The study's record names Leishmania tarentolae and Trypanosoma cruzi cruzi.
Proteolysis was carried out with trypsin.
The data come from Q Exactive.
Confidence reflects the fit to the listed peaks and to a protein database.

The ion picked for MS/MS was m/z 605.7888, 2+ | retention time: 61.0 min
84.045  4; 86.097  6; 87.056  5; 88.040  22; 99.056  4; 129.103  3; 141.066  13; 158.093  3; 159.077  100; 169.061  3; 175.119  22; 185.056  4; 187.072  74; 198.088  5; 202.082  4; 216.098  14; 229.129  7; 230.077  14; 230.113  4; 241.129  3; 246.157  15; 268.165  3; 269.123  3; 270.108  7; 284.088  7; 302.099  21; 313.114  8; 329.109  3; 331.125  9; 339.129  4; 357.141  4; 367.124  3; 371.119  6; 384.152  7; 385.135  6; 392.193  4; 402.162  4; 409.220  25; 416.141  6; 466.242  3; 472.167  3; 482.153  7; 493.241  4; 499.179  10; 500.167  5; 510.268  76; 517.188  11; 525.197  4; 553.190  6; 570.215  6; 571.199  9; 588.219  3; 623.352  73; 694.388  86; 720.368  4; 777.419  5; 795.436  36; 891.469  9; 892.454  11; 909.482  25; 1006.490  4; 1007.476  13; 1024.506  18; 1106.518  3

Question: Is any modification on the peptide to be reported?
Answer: None.

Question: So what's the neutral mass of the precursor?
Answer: Neutral mass = 2 × (m/z − 1.00728) = 1209.563 Da.

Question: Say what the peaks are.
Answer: 175.12 (y1 +R); 246.16 (y2 +A); 409.22 (y3 +Y); 510.27 (y4 +T); 623.35 (y5 +I); 694.39 (y6 +A); 795.44 (y7 +T); 909.48 (y8 +N); 1024.51 (y9 +D); 187.07 (b2 +DA); 302.10 (b3 +D); 416.14 (b4 +N); 517.19 (b5 +T); 158.09 (y1-NH3); 229.13 (y2-NH3); 392.19 (y3-NH3); 493.24 (y4-NH3); 777.42 (y7-H2O); 891.47 (y8-H2O); 892.45 (y8-NH3); 1006.49 (y9-H2O); 1007.48 (y9-NH3); 169.06 (b2-H2O); 284.09 (b3-H2O); 499.18 (b5-H2O); 500.17 (b5-NH3); 570.22 (b6-H2O); 571.20 (b6-NH3); 88.04 (a1); 159.08 (a2); 198.09 (NT-H2O internal); 202.08 (DN-CO internal); 216.10 (NT internal); 230.08 (DN internal); 313.11 (DNT-H2O internal); 331.13 (DNT internal); 402.16 (ADNT internal); 86.10 (imm(L/I)); 87.06 (imm(N))

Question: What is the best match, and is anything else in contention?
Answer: DADNTAITYAR
Confidence in the match: 99%